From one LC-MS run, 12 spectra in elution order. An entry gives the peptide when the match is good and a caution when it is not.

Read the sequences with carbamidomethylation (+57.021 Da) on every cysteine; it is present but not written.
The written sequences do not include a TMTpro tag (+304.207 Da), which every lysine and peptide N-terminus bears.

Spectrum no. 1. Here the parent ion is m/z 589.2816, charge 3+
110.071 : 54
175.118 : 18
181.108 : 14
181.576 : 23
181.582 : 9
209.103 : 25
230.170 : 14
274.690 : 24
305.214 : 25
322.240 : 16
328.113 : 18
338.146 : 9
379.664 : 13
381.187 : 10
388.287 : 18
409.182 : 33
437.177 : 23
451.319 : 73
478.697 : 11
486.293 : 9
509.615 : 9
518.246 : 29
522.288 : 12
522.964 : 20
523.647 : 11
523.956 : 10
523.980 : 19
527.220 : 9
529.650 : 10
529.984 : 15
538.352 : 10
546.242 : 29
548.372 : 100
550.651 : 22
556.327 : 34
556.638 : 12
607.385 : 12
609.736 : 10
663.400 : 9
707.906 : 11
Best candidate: EEAS(+79.97)QECPK - fairly high, 90%
Fragment ions:
y1 451.319
y2 548.372
y2^2+ 274.690
intact tag 305.214

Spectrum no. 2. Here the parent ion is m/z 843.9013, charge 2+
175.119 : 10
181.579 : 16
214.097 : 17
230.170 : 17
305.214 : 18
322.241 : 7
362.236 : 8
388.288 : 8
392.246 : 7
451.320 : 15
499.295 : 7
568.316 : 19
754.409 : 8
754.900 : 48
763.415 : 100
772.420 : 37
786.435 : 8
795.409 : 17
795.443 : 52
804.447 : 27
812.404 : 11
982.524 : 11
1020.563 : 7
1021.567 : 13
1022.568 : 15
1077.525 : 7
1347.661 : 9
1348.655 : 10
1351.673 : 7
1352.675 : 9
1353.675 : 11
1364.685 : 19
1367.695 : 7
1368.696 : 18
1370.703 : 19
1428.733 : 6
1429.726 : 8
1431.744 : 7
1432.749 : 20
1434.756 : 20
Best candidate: SM(+15.99)S(+79.97)HQAAIASQR - very low, 35%; or SM(+15.99)SHQAAIAS(+79.97)QR - very low, 25%
The doubt is over which residue is modified.
Fragment ions, taking the likeliest candidate:
y1 175.119
b1 392.246
intact tag 305.214

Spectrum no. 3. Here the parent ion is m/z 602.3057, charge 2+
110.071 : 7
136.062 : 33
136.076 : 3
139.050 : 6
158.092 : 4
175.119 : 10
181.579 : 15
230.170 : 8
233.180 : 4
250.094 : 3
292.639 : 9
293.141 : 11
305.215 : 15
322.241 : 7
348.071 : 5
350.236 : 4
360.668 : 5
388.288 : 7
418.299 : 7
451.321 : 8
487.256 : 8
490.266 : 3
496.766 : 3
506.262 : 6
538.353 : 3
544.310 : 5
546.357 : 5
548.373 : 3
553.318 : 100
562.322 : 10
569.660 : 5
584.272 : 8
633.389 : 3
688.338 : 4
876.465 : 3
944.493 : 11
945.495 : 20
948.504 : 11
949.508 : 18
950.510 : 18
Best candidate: LQSTQS(+79.97)R - low, 55%; or LQST(+79.97)QSR - very low, 35%
The doubt is over which residue is modified.
Fragment ions, taking the likeliest candidate:
y1 175.119
b1 418.299
b2 546.357
b3 633.389
y1-NH3 158.092
y6-H3PO4 688.338
precursor-H3PO4^2+ 553.318
intact tag 305.215

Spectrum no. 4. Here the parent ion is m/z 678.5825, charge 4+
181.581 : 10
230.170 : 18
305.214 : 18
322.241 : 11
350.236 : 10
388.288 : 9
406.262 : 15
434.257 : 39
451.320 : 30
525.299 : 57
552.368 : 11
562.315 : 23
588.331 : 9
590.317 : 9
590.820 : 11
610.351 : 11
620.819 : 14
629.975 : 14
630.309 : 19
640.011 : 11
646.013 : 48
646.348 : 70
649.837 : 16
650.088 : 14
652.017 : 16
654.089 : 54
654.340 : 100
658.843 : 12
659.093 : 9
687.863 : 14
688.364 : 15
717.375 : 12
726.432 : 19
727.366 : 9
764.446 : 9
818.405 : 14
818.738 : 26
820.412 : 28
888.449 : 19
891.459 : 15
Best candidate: EPGEGGGTSSDRRLS(+79.97)DSSTK - low, 45%; or EPGEGGGTSS(+79.97)DRRLSDSSTK - very low, 30%; or EPGEGGGTS(+79.97)SDRRLSDSSTK - very low, 10%
The doubt is over which residue is modified.
Fragment ions, taking the likeliest candidate:
y1 451.320
y2 552.368
y4 726.432
y11^2+ 818.405
b1 434.257
b3 588.331
b4 717.375
a1 406.262
precursor-H3PO4^4+ 654.089
intact tag 305.214
precursor-H3PO4^4+ isotope 654.340

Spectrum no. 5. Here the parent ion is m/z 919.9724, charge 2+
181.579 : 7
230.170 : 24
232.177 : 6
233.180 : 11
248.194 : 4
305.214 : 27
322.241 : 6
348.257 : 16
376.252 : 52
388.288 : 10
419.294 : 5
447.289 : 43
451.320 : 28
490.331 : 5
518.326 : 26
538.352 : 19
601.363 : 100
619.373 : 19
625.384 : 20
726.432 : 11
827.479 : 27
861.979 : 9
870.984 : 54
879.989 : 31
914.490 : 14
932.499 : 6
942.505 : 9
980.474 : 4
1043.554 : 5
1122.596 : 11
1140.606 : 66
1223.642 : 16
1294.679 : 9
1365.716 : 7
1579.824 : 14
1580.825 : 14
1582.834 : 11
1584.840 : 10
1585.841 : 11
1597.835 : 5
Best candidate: AAAT(+79.97)PTDTTSSK - high, 98%
Fragment ions:
y1 451.320
y2 538.352
y3 625.384
y4 726.432
y5 827.479
y6 942.505
y7 1043.554
y8 1140.606
b1 376.252
b2 447.289
b3 518.326
y8-H2O 1122.596
y9-H3PO4 1223.642
y10-H3PO4 1294.679
y11-H3PO4 1365.716
b4-H3PO4 601.363
b7-H3PO4 914.490
a1 348.257
a2 419.294
a3 490.331
precursor-H3PO4^2+ 870.984
intact tag 305.214

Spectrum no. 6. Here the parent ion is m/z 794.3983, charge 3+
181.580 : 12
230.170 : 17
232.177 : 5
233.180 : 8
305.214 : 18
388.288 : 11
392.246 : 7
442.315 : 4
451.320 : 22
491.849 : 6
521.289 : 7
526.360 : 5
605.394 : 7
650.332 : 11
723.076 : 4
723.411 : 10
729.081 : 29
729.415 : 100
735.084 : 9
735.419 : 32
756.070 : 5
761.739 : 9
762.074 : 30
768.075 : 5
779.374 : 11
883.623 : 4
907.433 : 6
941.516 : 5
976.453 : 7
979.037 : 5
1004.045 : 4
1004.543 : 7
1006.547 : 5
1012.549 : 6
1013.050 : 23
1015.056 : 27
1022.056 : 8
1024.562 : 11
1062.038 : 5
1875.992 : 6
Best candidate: SEEEQS(+79.97)SAS(+79.97)VKK - fairly high, 85%; or SEEEQS(+79.97)S(+79.97)ASVKK - very low, 10%
The doubt is over which residue is modified.
Fragment ions, taking the likeliest candidate:
y1 451.320
y2 883.623
y2^2+ 442.315
y3^2+ 491.849
b1 392.246
b2 521.289
b3 650.332
b4 779.374
b5 907.433
y4-H3PO4^2+ 526.360
y6-H3PO4^2+ 605.394
b6-H3PO4 976.453
precursor-H3PO4^3+ 761.739
intact tag 305.214

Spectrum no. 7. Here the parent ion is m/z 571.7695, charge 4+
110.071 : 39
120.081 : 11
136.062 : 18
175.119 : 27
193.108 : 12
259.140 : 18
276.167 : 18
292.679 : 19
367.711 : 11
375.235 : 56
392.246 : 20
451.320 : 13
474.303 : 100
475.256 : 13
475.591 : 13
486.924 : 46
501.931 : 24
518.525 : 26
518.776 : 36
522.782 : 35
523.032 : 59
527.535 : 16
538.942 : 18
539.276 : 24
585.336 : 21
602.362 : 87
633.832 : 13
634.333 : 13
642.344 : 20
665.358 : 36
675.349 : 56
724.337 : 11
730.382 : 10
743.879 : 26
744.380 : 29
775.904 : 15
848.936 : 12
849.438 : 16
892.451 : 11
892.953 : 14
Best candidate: SFGS(+79.97)PNRAYT(+79.97)HQVVTR - medium, 70%; or SFGS(+79.97)PNRAY(+79.97)THQVVTR - very low, 25%
The doubt is over which residue is modified.
Fragment ions, taking the likeliest candidate:
y1 175.119
y2 276.167
y3 375.235
y4 474.303
y5 602.362
b1 392.246
y2-NH3 259.140
y5-NH3 585.336
y5-H2O^2+ 292.679
b4-H3PO4 665.358
b9-H3PO4^2+ 633.832
b10-H3PO4^2+ 724.337
H immonium 110.071
F immonium 120.081
b9-H3PO4^2+ isotope 634.333

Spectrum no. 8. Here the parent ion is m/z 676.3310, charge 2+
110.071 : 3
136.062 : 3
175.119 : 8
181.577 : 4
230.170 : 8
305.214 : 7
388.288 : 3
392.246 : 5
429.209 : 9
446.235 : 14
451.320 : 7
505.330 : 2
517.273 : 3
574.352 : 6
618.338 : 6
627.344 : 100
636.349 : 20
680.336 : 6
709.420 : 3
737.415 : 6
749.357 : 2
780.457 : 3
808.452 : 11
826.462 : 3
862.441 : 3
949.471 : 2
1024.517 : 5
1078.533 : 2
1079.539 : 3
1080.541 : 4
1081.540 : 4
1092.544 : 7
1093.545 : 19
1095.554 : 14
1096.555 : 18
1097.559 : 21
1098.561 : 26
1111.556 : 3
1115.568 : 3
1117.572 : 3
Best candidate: SIS(+79.97)YAPSSR - high, 99%
Fragment ions:
y1 175.119
y4 446.235
y5 517.273
y6 680.336
b1 392.246
b2 505.330
y4-NH3 429.209
y7-H3PO4 749.357
y8-H3PO4 862.441
b3-H3PO4 574.352
b4-H3PO4 737.415
b5-H3PO4 808.452
precursor-H3PO4^2+ 627.344
intact tag 305.214

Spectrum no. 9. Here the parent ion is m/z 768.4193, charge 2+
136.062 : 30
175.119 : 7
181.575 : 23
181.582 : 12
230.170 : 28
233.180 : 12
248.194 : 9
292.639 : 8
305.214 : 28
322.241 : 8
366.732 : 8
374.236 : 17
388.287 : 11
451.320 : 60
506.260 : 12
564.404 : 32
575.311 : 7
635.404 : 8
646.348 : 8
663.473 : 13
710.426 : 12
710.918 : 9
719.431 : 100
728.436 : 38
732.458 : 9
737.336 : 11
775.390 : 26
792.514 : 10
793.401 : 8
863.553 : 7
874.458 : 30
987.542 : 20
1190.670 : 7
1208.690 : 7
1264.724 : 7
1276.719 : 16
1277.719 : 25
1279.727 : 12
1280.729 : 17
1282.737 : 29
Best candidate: S(+79.97)SNAEVIK - fairly high, 95%; or SS(+79.97)NAEVIK - very low, 5%
The doubt is over which residue is modified.
Fragment ions, taking the likeliest candidate:
y1 451.320
y2 564.404
y3 663.473
y4 792.514
y5 863.553
b3-H3PO4 575.311
b4-H3PO4 646.348
b5-H3PO4 775.390
b6-H3PO4 874.458
b7-H3PO4 987.542
precursor-H3PO4^2+ 719.431
intact tag 305.214

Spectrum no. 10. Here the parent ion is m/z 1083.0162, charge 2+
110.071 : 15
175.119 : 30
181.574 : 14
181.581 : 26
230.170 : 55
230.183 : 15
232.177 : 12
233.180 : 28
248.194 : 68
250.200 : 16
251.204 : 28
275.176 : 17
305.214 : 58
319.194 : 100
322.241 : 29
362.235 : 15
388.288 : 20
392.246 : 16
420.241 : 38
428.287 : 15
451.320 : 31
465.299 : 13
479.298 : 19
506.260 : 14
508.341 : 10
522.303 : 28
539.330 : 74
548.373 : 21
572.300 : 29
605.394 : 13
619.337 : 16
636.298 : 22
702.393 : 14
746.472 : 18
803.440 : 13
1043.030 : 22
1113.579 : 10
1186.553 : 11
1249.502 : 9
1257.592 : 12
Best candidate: GQES(+79.97)EYGNITYPPAVR - low, 55%; or GQESEY(+79.97)GNITYPPAVR - very low, 35%
The doubt is over which residue is modified.
Fragment ions, taking the likeliest candidate:
y1 175.119
y5 539.330
y6 702.393
y7 803.440
b1 362.235
b3 619.337
b8 1249.502
y5-NH3 522.303
intact tag 305.214

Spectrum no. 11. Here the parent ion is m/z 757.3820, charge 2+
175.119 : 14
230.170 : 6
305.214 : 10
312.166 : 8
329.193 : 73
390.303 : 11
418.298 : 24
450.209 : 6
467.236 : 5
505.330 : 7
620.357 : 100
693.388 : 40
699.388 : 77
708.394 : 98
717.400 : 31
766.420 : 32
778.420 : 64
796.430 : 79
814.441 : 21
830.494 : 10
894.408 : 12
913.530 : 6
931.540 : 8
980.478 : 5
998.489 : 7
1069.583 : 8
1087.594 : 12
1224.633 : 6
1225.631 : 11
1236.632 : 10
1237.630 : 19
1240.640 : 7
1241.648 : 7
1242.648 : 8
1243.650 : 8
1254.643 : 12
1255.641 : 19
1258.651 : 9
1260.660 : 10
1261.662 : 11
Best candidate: ISDPLTSS(+79.97)PGR - fairly high, 90%; or ISDPLTS(+79.97)SPGR - very low, 5%
The doubt is over which residue is modified.
Fragment ions, taking the likeliest candidate:
y1 175.119
y3 329.193
y8 894.408
b1 418.298
b2 505.330
b3 620.357
b5 830.494
b6 931.540
y3-NH3 312.166
y8-H3PO4 796.430
y10-H3PO4 998.489
b6-H2O 913.530
b8-H3PO4 1087.594
a1 390.303
precursor-H3PO4^2+ 708.394
intact tag 305.214

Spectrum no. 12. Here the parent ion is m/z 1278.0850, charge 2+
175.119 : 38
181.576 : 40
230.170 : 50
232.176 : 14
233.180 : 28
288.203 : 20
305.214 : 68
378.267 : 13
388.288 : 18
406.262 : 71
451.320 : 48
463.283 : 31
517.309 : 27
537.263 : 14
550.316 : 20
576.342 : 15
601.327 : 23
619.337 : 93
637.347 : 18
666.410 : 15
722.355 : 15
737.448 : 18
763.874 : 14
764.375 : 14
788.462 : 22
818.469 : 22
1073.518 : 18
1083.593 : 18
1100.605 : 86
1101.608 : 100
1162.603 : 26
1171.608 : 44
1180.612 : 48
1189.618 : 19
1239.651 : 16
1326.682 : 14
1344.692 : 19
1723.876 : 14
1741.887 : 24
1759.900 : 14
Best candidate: TGSSPNS(+79.97)VSSS(+79.97)PTNSAITQLR - low, 40%; or TGSSPNSVS(+79.97)SS(+79.97)PTNSAITQLR - very low, 10%; or TGSS(+79.97)PNSVSSS(+79.97)PTNSAITQLR - very low, 10%; or TGSSPNS(+79.97)VS(+79.97)SSPTNSAITQLR - very low, 10%
The doubt is over which residue is modified.
Fragment ions, taking the likeliest candidate:
y1 175.119
y2 288.203
y4 517.309
y7 788.462
y10 1100.605
b1 406.262
b2 463.283
b3 550.316
b4 637.347
b4-H2O 619.337
a1 378.267
intact tag 305.214
y10 isotope 1101.608

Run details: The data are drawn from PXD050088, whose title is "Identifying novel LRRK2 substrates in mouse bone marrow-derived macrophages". The sample comes from Mus musculus. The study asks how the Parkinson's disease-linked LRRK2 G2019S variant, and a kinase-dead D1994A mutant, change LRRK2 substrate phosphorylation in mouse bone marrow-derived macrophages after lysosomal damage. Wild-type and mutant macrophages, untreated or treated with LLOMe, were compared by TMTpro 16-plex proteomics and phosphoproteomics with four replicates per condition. Cells lysed in urea buffer, reduced, alkylated, digested with LysC and trypsin, TMTpro 16-plex labelled and pooled. Phosphopeptides enriched by sequential metal oxide affinity chromatography (SMOAC), basic reversed-phase fractionated, analysed on an Orbitrap Eclipse with HCD MS2 or SPS MS3. Conditions of this sample: material: bone marrow-derived macrophages. Digestion was done with trypsin. MS2 spectra: HCD, acquired on Orbitrap Eclipse.